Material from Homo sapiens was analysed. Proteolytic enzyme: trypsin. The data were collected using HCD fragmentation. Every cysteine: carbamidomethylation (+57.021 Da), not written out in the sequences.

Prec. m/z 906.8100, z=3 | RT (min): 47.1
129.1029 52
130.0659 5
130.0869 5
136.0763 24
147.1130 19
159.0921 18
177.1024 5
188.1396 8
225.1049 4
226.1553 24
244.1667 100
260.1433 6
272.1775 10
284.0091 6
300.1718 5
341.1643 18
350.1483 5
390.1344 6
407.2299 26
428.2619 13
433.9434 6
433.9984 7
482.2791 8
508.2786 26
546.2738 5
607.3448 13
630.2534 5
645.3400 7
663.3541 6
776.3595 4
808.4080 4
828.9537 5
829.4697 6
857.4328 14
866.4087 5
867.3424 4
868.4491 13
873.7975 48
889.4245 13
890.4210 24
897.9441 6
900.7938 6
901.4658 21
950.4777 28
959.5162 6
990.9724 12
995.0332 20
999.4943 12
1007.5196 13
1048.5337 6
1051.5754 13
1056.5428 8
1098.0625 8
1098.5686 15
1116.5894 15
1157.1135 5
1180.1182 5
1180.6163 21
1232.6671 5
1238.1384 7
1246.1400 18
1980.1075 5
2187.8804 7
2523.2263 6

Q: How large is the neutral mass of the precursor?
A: Neutral mass = 3 × (m/z − 1.00728) = 2717.408 Da.

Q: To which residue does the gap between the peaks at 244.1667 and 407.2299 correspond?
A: Gap of 163.0632 observed, consistent with residue mass 163.0633 for tyrosine (Y).

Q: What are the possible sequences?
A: [Acetyl]-GKMEEIANFPVRPSDVWIVTYPK
Certainty: high, 99%

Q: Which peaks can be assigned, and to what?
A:
147.1130,y1+
244.1667,y2+
407.2299,y3+
508.2786,y4+
607.3448,y5+
828.9537,y14++
959.5162,y16++
995.0332,y17++
1051.5754,y18++
1180.6163,y20++
1246.1400,y21++
873.7975,y22+++
1056.5428,b18++
1238.1384,b21++
129.1029,y1-H2O+
130.0869,y1-NH3+
226.1553,y2-H2O+
341.1643,b3-H2O+
897.9441,b16-H2O++
900.7938,parent-H2O+++
260.1433,internal KM
272.1775,internal WI-CO
300.1718,internal WI
390.1344,internal MEE
136.0763,immonium Y
159.0921,immonium W